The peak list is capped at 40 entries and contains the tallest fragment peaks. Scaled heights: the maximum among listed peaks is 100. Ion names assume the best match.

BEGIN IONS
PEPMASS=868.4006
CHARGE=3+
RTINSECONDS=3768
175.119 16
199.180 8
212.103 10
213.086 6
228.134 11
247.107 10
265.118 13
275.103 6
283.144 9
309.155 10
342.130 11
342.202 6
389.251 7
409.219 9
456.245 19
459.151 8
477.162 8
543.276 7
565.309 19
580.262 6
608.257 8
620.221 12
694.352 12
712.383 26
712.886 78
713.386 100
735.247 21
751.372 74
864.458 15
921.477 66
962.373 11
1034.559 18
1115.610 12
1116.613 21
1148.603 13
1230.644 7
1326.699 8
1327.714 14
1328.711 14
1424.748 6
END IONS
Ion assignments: 175.119: y1 +R; 409.219: y3 +AY; 565.309: y5 +GV; 694.352: y6 +E; 751.372: y7 +G; 864.458: y8 +I; 921.477: y9 +G; 1034.559: y10 +L; 1148.603: y11 +N; 608.257: b5; 275.103: b2-H2O; 477.162: b4-H2O; 265.118: a2; 580.262: a5; 228.134: int GIG; 342.130: int PDE; 456.245: int DLNL; 620.221: int PDEYD; 735.247: int PDEYDD
Peptide matches:
1. EYSDLPDEYDDLNLGIGEGVAYR [90%]
Molecular formula: C114H167N27O43
Monoisotopic mass: 2602.1711 Da
Precursor error: +3.4 ppm
Matched intensity: 49%
Residues whose order the peaks leave open: E1-L5, P6-L12, G19-V20, A21-Y22

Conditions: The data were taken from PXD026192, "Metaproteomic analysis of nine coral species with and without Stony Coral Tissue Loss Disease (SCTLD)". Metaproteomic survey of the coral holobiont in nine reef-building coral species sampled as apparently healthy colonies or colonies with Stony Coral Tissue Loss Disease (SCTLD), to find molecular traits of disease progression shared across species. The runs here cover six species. The digestion used trypsin. The instrument was Orbitrap Fusion Lumos.